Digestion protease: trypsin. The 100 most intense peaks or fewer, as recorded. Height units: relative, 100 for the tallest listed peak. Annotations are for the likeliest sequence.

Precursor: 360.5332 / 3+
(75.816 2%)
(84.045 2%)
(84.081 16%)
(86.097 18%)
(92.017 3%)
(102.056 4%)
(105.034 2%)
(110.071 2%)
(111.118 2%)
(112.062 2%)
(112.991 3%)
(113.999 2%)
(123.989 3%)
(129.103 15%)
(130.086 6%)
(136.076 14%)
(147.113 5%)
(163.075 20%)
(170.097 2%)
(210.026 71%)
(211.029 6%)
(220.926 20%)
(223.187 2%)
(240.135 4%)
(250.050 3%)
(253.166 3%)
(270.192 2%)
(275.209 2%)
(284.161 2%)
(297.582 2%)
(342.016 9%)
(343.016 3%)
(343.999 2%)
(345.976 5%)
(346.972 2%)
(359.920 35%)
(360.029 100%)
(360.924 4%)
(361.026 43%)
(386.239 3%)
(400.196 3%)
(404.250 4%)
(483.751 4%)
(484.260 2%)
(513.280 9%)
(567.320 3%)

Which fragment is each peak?
- y1 +K, 147.113
- y2 +K, 275.209
- y3 +E, 404.250
- y4 +Y, 567.320
- y4²⁺, 284.161
- y7²⁺ +RQD, 483.751
- b2 +IR, 270.192
- b4 +QD, 513.280
- y1-H2O, 129.103
- y1-NH3, 130.086
- y3-H2O, 386.239
- b2-NH3, 253.166
- int RQD, 400.196
- imm E-H2O, 84.045
- imm K-NH3, 84.081
- imm L/I, 86.097
- imm E, 102.056
- imm Y, 136.076

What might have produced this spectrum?
1. IRQDYEKK, probability 99%